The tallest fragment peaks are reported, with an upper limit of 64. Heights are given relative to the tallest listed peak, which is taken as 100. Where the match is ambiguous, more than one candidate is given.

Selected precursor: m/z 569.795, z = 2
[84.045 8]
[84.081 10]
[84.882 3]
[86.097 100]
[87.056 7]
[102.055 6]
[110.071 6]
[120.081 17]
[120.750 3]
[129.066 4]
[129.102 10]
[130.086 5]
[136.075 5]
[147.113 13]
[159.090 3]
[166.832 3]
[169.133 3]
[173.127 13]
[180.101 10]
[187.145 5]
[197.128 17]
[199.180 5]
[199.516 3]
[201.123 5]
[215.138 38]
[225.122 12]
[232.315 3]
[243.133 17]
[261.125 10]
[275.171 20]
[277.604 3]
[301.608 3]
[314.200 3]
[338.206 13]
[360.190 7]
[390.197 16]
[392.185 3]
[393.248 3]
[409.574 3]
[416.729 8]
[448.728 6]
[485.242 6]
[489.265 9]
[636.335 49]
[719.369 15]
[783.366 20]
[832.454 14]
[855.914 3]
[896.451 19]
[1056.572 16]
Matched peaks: y1 = 147.11, y3 = 275.17, y4 = 390.20, y5 = 489.27, y6 = 636.34, y7 = 783.37, y7++ = 392.19, y8 = 896.45, y8++ = 448.73, b2 = 243.13, y1-H2O = 129.10, y1-NH3 = 130.09, y2-NH3 = 201.12, y7-CH4SO = 719.37, y7-CH4SO++ = 360.19, y8-CH4SO = 832.45, y8-CH4SO++ = 416.73, b2-H2O = 225.12, b3-H2O = 338.21, b4-H2O = 485.24, a1 = 102.06, a2 = 215.14, int. GA = 129.07, int. LM[Oxidation] = 261.13, E-H2O immonium = 84.05, K-NH3 immonium = 84.08, L/I immonium = 86.10, F immonium = 120.08
ID: ELLM[Oxidation]FVDGAK (confident)
Modified residues: oxidation on M4; Monoisotopic mass: 1137.5740 Da; Neutral mass: 1137.575 Da

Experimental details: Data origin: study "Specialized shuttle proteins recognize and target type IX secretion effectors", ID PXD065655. Sample organism: Flavobacterium johnsoniae. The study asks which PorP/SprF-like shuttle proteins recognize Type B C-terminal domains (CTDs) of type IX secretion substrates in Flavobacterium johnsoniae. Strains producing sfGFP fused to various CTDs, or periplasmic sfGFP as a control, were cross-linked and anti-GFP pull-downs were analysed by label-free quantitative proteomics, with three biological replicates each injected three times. Sample conditions: strain: CJ1827 (streptomycin-resistant derivative of ATCC 17061); material: cell lysate; medium: Casitone Yeast Extract (CYE); extract: anti-GFP co-immunoprecipitation after DSSO cross-linking. Protease used: trypsin. The instrument was Q Exactive Plus. Peaks come from MaxQuant's processed lists, in which most multiply charged fragments are given as 1+.